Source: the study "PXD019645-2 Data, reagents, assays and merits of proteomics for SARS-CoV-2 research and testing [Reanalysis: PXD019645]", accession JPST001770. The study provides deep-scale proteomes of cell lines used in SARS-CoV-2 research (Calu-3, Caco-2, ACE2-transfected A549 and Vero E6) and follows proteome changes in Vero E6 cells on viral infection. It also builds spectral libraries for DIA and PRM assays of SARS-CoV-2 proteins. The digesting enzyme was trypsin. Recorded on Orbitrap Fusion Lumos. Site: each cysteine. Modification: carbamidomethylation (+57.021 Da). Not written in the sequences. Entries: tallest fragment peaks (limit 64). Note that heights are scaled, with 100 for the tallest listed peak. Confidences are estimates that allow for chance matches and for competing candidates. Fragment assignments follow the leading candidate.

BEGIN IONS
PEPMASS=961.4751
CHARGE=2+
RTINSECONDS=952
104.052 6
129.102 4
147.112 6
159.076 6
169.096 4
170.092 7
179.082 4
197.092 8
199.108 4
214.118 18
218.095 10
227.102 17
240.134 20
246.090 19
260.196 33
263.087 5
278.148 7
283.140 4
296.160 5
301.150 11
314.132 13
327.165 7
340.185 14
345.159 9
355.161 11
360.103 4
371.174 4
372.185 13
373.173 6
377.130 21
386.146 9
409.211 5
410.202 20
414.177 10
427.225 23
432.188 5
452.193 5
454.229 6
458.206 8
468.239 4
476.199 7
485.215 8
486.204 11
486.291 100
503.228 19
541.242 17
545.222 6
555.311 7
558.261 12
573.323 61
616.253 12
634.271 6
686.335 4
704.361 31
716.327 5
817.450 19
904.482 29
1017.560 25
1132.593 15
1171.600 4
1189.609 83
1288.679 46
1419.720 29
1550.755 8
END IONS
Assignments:
104.052,immonium M
129.102,y(1)-H2O
147.112,y(1)
159.076,b(2)
199.108,internal PE-CO
214.118,internal VN
218.095,internal NM-CO
227.102,internal PE
240.134,b(3)-H2O
246.090,internal NM
260.196,y(2)
263.087,internal MM
283.140,internal SVN-H2O
301.150,internal SVN
314.132,internal SPE
340.185,internal PEL
345.159,internal VNM
355.161,b(4)-NH3
372.185,b(4)
373.173,internal GDLS
377.130,internal NMM
432.188,internal SVNM
476.199,internal VNMM
485.215,b(5)-H2O
486.204,b(5)-NH3
486.291,y(4)
503.228,b(5)
555.311,y(5)-H2O
573.323,y(5)
616.253,b(6)-H2O
634.271,b(6)
704.361,y(6)
817.450,y(7)
904.482,y(8)
1017.560,y(9)
1132.593,y(10)
1171.600,y(11)-H2O
1189.609,y(11)
1288.679,y(12)
1419.720,y(13)
1550.755,y(14)
Sequence: ASVNMMVGDLSLMSPELK 0.99
Chemical formula: C81H140N20O27S3
Mass error: -0.1 ppm
Bonds covered: 14 of 17
Stretches of unproven order: A1-S2, V3-N4, P15-E16